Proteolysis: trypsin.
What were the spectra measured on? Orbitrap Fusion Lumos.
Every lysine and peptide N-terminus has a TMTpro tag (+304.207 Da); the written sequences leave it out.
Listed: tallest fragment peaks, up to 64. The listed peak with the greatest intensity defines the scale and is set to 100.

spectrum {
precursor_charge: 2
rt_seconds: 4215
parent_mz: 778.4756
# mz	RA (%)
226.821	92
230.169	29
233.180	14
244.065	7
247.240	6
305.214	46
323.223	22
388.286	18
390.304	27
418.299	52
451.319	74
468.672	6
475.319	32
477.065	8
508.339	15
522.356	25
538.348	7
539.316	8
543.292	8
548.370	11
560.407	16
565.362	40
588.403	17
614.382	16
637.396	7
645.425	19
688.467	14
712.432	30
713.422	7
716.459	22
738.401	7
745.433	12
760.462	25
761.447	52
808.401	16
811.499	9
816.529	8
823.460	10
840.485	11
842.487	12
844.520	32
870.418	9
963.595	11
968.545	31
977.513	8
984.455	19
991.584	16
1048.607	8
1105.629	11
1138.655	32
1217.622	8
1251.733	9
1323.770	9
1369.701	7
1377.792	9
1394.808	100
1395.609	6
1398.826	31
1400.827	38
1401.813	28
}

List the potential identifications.
LGLGAQFGGK
Assignment confidence: near certain
Alternatives: none

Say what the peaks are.
* 451.32 = y1
* 418.30 = b1
* 305.21 = cleaved tag
* 565.36 = y3
* 844.52 = b6
* 475.32 = b2
* 1138.66 = y9
* 968.55 = y7
* 712.43 = y4
* 390.30 = a1
* 716.46 = b5
* 645.43 = b4
* 588.40 = b3
* 560.41 = a3
* 991.58 = b7
* 508.34 = y2
* 688.47 = a5
* 963.60 = a7
* 1105.63 = b9
* 840.49 = y5
* 823.46 = y5-NH3
* 816.53 = a6
* 1048.61 = b8

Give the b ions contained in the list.
b1, b2, b3, b4, b5, b6, b7, b8 and b9.

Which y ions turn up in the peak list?
y1, y2, y3, y4, y5, y7 and y9.

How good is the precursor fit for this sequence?
The calculated m/z equals 778.4762; accordingly, the error equals -0.8 ppm.